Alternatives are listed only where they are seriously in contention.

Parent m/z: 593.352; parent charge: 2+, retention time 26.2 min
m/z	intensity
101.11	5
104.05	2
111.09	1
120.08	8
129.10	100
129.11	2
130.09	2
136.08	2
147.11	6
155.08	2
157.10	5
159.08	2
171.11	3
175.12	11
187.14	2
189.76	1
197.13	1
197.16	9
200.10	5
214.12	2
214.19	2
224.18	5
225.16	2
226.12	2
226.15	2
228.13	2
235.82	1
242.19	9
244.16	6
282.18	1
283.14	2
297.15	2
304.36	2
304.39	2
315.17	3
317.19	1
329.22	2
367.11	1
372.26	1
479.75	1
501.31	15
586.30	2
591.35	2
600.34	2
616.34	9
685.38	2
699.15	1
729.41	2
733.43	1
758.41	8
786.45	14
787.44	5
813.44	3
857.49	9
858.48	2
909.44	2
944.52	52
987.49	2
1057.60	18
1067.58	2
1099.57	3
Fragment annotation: 944.52: y10 | 1057.60: y11 | 501.31: y5 | 786.45: y8 | 175.12: y1 | 242.19: b2 | 616.34: y6 | 857.49: y9 | 101.11: a1 | 224.18: b2-H2O | 171.11: int GI | 225.16: b2-NH3 | 685.38: b7 | 159.08: int SA | 214.19: a2 | 729.41: y7 | 329.22: b3 | 317.19: y3
Call: KLSAGIDAIAAR
Estimated confidence: 0.99
Mods: none; Chemical formula: C51H92N16O16; Calculated monoisotopic mass: 1184.6877 Da; Share of listed intensity explained: 43%; Source protein: Uncharacterized protein (PCOR1329_LOCUS34950, A0ABN9T2L5); Measured neutral mass: 1184.689 Da; Stretches of unproven order: A8-I9

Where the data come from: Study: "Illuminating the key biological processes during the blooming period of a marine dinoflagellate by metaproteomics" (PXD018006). Organism of origin: Prorocentrum donghaiense. Sample conditions: material: cells (field phytoplankton); setting: coastal sea, dinoflagellate bloom area; extract: tryptic peptides, high-pH reversed-phase fraction. Proteins were digested with trypsin. The fragmentation method was HCD, and the measurements were made on Q Exactive HF.